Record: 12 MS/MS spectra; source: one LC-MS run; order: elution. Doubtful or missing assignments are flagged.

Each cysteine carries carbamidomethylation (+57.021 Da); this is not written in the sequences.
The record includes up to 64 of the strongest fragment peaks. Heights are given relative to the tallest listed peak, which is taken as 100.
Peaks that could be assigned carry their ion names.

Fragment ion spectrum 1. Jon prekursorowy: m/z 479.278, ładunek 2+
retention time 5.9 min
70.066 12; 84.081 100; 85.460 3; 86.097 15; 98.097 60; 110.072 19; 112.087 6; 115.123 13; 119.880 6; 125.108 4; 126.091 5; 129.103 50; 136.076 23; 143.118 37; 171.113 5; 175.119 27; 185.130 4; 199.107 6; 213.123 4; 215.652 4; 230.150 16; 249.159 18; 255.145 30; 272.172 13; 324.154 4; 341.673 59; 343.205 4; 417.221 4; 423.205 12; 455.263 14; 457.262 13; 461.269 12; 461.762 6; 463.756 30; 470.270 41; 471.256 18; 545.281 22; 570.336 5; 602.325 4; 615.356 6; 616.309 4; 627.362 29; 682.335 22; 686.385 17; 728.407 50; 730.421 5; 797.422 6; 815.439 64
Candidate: unassigned

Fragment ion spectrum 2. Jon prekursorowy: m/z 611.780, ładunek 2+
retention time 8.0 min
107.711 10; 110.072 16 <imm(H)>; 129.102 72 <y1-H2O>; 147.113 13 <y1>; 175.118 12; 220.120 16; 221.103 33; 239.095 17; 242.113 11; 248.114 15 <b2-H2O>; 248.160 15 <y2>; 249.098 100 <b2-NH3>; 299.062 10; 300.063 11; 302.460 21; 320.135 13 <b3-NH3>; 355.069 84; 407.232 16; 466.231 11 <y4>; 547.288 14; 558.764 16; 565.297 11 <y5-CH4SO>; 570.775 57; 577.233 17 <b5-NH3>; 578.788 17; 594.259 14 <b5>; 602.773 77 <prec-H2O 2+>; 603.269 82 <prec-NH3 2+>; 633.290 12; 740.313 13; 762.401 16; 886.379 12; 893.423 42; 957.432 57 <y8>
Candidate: QHAQEYM(ox)ATK
Assignment confidence: very likely
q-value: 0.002

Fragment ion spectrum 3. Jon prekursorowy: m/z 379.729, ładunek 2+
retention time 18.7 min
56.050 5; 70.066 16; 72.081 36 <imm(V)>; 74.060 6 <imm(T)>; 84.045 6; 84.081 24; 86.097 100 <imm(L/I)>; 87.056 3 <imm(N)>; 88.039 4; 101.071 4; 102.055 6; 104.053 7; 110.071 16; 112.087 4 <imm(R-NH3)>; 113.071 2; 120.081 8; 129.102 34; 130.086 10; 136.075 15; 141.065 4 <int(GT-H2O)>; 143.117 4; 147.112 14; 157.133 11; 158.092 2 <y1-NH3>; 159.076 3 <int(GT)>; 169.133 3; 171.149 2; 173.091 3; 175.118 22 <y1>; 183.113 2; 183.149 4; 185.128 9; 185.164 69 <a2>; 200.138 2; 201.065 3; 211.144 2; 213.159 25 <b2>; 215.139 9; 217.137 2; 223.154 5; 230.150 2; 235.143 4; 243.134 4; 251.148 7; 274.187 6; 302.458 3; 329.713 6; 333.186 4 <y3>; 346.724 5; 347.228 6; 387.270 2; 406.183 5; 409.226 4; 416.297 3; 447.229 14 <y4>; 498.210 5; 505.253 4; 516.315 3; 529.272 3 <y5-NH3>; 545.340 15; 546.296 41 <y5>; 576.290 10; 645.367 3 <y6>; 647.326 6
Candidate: LVVNGTR
Assignment confidence: very likely
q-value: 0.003

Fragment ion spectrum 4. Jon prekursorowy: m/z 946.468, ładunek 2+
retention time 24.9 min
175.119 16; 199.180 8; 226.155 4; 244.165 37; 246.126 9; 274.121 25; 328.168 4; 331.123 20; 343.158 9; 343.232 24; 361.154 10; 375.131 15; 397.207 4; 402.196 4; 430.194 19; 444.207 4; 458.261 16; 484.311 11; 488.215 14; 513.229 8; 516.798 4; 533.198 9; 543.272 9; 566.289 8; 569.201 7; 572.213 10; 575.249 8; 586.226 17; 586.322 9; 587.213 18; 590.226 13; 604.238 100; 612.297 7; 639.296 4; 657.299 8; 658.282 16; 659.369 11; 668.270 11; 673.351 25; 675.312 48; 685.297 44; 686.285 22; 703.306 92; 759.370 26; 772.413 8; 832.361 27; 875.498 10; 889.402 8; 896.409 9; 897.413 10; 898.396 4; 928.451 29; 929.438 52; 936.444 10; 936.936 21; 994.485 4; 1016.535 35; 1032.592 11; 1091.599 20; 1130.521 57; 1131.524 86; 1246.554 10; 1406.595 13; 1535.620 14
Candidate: no peptide assigned

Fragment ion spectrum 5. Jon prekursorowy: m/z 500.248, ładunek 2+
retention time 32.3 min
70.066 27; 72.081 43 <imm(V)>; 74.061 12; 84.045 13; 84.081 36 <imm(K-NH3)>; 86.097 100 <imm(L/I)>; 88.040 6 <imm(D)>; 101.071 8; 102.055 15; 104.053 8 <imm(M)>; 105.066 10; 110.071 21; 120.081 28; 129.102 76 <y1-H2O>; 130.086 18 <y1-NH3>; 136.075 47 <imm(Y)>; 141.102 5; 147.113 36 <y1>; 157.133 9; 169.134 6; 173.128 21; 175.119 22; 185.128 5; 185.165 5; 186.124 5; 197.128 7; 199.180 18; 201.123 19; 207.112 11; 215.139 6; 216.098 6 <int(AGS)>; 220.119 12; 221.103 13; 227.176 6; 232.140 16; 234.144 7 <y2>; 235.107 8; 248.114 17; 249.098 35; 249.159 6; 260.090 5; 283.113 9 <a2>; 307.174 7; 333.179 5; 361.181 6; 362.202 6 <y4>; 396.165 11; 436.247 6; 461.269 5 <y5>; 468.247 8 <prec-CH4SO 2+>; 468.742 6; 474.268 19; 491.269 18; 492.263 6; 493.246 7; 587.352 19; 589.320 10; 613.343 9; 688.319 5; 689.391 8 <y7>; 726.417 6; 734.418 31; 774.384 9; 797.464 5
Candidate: M(ox)YDIVAGSK
Assignment confidence: toss-up
Further peaks fit a co-eluting peptide: QHFILEGR [z=2] - y1 175.119, y2 232.140, y3 361.181, y4 474.268, y5 587.352, y6 734.418

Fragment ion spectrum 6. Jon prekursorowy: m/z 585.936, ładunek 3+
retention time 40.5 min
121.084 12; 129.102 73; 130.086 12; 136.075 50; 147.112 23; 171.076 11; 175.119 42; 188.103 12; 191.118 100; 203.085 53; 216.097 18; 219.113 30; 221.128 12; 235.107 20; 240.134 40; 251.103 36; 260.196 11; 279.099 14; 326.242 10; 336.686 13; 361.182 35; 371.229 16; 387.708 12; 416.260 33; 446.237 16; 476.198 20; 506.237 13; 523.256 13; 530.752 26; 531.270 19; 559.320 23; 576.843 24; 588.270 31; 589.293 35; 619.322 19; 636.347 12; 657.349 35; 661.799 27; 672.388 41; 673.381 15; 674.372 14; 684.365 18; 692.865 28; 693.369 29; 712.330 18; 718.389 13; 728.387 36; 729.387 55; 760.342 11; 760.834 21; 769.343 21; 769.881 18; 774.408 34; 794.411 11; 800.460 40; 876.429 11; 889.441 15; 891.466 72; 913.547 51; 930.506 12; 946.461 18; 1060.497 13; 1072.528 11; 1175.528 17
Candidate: unidentified

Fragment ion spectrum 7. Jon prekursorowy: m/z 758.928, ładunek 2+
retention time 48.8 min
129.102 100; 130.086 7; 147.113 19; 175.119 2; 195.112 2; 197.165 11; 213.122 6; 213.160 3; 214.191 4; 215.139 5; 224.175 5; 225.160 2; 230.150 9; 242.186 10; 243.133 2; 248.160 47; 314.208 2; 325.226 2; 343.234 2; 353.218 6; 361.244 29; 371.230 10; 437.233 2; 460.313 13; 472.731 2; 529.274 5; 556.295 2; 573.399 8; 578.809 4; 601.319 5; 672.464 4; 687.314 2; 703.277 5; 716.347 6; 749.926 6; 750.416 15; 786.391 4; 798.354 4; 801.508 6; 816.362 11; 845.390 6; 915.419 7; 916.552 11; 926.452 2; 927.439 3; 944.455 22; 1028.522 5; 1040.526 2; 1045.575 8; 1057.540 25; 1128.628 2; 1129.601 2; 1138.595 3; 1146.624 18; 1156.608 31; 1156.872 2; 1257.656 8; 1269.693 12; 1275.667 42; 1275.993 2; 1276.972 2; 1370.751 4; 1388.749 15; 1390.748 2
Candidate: none found

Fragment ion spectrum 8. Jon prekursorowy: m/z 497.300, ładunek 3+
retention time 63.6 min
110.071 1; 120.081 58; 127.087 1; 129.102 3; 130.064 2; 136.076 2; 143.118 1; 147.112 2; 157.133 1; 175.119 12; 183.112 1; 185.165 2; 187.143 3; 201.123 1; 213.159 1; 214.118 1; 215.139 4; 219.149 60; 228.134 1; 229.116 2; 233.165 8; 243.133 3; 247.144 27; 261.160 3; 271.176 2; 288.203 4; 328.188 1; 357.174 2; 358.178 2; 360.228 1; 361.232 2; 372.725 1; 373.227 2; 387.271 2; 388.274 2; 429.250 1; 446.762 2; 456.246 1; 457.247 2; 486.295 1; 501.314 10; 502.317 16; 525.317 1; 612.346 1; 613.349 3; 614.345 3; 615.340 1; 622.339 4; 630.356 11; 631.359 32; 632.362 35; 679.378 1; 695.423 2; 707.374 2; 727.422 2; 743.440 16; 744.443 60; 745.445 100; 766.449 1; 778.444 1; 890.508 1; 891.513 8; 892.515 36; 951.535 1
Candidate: no confident match

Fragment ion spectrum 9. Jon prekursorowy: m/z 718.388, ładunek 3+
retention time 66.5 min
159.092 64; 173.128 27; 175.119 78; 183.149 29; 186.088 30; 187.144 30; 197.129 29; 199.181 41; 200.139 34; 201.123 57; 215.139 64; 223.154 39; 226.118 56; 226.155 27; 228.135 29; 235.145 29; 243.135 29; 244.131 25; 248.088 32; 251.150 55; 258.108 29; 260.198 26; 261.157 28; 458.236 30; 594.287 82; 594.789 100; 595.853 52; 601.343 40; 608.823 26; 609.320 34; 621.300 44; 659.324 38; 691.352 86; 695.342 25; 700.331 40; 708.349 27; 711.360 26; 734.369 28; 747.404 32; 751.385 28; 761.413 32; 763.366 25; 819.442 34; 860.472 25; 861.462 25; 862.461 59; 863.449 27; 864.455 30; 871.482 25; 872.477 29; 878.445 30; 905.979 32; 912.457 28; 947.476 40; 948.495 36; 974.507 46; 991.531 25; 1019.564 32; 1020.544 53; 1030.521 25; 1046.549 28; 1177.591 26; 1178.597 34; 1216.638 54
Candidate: no peptide assigned

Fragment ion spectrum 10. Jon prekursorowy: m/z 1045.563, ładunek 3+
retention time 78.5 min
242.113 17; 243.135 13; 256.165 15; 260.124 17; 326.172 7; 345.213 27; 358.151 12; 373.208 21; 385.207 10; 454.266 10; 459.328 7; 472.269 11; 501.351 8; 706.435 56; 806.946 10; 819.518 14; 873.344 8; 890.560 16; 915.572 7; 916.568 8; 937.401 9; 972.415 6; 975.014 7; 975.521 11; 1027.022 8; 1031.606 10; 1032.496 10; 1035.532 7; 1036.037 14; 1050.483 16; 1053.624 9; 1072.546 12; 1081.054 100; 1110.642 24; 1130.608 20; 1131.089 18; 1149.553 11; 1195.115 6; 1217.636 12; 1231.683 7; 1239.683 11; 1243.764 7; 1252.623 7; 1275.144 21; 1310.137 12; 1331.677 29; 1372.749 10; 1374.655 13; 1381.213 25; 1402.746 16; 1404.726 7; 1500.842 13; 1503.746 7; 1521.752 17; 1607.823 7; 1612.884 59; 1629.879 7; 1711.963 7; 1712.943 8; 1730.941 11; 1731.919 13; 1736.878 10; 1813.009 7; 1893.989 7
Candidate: unknown

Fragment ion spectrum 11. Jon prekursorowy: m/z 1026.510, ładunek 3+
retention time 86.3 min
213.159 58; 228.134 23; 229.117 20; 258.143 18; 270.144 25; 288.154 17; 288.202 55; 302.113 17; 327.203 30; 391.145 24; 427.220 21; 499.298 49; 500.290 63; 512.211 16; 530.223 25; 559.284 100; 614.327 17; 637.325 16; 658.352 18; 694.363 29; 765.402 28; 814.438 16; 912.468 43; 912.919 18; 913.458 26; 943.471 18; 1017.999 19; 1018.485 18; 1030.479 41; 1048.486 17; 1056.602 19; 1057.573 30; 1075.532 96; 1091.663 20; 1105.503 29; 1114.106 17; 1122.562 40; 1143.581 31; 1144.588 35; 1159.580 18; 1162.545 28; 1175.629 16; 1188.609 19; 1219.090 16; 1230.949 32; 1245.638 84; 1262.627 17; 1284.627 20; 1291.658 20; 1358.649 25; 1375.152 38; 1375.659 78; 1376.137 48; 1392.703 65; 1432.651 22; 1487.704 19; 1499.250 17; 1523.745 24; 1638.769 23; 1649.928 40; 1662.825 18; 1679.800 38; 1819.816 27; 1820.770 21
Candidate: none found

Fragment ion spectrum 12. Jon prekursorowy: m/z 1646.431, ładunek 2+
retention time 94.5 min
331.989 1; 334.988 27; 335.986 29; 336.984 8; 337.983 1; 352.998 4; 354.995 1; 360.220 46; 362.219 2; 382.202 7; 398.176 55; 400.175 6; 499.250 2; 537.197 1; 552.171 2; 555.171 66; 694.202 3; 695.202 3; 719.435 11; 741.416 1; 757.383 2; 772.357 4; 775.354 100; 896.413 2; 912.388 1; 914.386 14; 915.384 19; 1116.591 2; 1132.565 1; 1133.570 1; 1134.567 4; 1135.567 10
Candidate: no reliable match

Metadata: This one is from Nasonia vitripennis. The sample was digested using trypsin. Spectra from Q Exactive HF.